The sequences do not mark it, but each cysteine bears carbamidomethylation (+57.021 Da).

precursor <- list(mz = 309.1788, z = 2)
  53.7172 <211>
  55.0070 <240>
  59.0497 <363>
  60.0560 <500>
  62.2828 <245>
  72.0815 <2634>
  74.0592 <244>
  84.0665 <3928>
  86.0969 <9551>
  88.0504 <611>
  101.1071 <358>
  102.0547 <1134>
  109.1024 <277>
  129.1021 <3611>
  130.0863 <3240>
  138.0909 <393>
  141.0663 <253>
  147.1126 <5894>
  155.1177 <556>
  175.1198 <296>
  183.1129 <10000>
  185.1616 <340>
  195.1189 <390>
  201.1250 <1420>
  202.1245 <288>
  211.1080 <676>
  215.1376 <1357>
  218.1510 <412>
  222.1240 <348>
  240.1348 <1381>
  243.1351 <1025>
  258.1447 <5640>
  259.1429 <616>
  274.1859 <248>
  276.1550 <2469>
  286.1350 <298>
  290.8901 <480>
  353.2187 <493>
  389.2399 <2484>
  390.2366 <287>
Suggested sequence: no peptide assigned

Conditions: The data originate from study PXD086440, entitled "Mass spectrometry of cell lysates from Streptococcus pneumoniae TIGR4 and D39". Species in the dataset: Streptococcus pneumoniae TIGR4 and Streptococcus pneumoniae D39. Proteins were digested with trypsin. Measured on Q Exactive HF.